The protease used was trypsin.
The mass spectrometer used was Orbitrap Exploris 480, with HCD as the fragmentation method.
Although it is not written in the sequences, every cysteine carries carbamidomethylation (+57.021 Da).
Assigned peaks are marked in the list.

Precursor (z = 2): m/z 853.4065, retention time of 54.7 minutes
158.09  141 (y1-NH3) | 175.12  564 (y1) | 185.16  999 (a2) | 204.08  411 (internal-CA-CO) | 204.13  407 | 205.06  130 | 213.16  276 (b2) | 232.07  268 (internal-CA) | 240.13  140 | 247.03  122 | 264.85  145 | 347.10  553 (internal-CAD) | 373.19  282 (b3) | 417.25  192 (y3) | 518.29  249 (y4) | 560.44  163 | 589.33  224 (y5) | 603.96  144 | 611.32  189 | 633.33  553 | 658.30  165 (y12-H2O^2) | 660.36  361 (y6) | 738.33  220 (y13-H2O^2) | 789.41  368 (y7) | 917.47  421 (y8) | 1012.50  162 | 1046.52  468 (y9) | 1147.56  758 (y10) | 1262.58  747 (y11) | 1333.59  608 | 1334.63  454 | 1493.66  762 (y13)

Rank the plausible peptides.
VICADTEQEAATLER
Reliability: very high, 99%

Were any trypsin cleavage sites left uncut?
None.

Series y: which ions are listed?
y1, y3, y4, y5, y6, y7, y8, y9, y10, y11 and y13.